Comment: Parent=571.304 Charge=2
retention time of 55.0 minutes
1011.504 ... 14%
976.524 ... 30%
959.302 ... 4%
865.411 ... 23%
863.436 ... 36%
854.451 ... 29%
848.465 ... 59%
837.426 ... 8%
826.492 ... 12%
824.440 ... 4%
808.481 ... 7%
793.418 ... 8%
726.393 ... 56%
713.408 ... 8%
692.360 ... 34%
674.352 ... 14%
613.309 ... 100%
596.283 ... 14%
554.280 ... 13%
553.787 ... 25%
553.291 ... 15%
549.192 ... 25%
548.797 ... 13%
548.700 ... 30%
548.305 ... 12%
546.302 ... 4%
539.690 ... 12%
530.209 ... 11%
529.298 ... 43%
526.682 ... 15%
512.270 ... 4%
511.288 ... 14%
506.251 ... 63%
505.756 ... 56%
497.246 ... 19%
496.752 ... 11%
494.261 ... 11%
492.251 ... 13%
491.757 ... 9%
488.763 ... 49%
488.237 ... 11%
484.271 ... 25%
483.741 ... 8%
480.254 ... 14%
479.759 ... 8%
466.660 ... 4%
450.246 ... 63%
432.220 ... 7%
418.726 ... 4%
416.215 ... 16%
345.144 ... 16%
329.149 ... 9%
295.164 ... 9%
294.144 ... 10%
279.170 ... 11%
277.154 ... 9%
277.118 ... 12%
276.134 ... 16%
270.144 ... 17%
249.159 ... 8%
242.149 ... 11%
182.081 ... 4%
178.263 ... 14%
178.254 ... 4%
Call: SSLQLYRQF (99%)
Mods: none
Molecular formula: C52H80N14O15
Theoretical neutral mass: 1140.5928 Da
Share of listed intensity explained: 53%
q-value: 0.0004
Protein's organism: Homo sapiens
Precursor neutral mass: 1140.593 Da
Marked peaks:
  242.15 LQ internal
  249.16 LY-CO internal
  270.14 b3-H2O
  276.13 y2-H2O
  277.12 y2-NH3
  277.15 LY internal
  294.14 y2
  416.22 b4
  450.25 y3
  479.76 b8-H2O++
  480.25 b8-NH3++
  484.27 y7++
  488.76 b8++
  511.29 b5-H2O
  512.27 b5-NH3
  529.30 b5
  596.28 y4-NH3
  613.31 y4
  674.35 b6-H2O
  692.36 b6
  726.39 y5
  837.43 y6-NH3
  848.47 b7
  854.45 y6
  976.52 b8

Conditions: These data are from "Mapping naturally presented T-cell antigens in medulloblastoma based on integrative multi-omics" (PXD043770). Derived from Homo sapiens. Conditions of this sample: material: brain tumor tissue; clinical group: medulloblastoma; extract: HLA class I immunoprecipitation (W6/32). No enzymatic digestion preceded the measurement of these peptides. Instrument and fragmentation method: Orbitrap Fusion Lumos, CID.